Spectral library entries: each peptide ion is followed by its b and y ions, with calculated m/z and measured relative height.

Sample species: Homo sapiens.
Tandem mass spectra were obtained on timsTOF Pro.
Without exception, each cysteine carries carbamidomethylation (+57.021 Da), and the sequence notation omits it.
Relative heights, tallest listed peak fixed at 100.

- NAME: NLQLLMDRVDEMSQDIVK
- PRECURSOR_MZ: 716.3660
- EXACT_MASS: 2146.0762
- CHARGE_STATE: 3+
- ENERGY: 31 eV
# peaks
228.134   52 <b2>
356.193   49 <b3>
469.277   46 <b4>
717.848   100 <y12^2>
820.423   19 <y7>
839.911   61 <y14^2>
896.453   86 <y15^2>
960.482   70 <y16^2>
1319.662   39 <y11>

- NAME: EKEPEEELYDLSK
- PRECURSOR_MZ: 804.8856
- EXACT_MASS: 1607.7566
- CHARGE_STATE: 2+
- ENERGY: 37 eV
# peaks
347.229   93 <y3>
387.187   99 <b3>
625.319   100 <y5>
742.325   91 <b6>
867.446   87 <y7>
871.368   54 <b7>
984.452   97 <b8>
1222.584   50 <y10>
1262.542   42 <b10>
1375.626   48 <b11>

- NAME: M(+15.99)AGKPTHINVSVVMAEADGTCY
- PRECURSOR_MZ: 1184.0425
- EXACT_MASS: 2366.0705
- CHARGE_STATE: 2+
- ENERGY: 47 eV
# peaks
342.112   63 <y2>
443.159   56 <y3>
686.245   50 <y6>
815.288   100 <y7>
852.440   45 <b8>
886.325   61 <y8>
1017.365   68 <y9>
1116.434   43 <y10>
1251.651   37 <b12>

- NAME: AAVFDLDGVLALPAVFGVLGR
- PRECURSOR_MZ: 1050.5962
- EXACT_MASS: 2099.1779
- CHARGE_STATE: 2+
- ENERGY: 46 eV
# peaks
345.224   100 <y3>
501.314   16 <y5>
504.245   43 <b5>
617.329   23 <b6>
648.383   42 <y6>
732.356   19 <b7>
747.451   46 <y7>
789.378   23 <b8>
818.488   27 <y8>
888.446   26 <b9>
915.541   44 <y9>
1001.530   44 <b10>
1028.625   35 <y10>
1072.567   62 <b11>
1099.662   18 <y11>
1185.651   52 <b12>
1212.746   55 <y12>
1368.836   28 <y14>

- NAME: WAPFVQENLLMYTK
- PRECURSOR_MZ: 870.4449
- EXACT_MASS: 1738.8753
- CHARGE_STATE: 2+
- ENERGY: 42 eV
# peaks
258.124   93 <b2>
411.224   41 <y3>
502.245   27 <b4>
542.264   35 <y4>
601.313   48 <b5>
655.348   48 <y5>
729.372   32 <b6>
882.475   32 <y7>
1011.518   38 <y8>
1085.542   18 <b9>
1139.577   69 <y9>
1238.645   57 <y10>
1329.666   67 <b11>
1385.713   100 <y11>
1482.766   32 <y12>

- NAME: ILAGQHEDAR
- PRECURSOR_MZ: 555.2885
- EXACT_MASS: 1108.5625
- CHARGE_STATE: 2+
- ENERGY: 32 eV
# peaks
361.183   14 <y3>
490.226   71 <y4>
627.284   74 <y5>
755.343   63 <y6>
812.365   55 <y7>
883.402   100 <y8>
996.486   39 <y9>

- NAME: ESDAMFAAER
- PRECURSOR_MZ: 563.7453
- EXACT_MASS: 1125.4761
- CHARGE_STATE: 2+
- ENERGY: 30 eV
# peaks
304.162   25 <y2>
332.109   35 <b3>
375.199   20 <y3>
403.146   28 <b4>
446.236   65 <y4>
593.304   100 <y5>
681.255   31 <b6>
724.345   26 <y6>
795.382   34 <y7>
910.409   40 <y8>
997.441   21 <y9>

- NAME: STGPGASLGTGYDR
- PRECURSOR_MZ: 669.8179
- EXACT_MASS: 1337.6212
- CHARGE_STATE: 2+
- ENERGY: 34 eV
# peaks
453.209   16 <y3>
471.220   7 <b6>
510.231   19 <y4>
558.252   21 <b7>
611.278   25 <y5>
668.300   100 <y6>
671.336   11 <b8>
728.357   9 <b9>
781.384   23 <y7>
829.405   10 <b10>
868.416   64 <y8>
939.453   32 <y9>
996.474   14 <y10>
1093.527   15 <y11>
1150.549   24 <y12>

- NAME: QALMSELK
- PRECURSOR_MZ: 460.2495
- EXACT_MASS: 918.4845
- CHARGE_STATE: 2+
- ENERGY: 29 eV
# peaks
260.197   46 <y2>
389.239   57 <y3>
476.271   38 <y4>
607.312   46 <y5>
660.302   100 <b6>
791.433   37 <y7>

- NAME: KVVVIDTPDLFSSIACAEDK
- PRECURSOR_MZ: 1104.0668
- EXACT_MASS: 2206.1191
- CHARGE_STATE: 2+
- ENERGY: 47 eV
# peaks
426.307   64 <b4>
539.392   57 <b5>
654.419   98 <b6>
693.287   39 <y6>
755.466   100 <b7>
806.371   69 <y7>
893.403   98 <y8>
967.546   60 <b9>
980.435   68 <y9>
1401.762   9 <b13>
1452.667   36 <y13>
1514.846   36 <b14>
1553.715   34 <y14>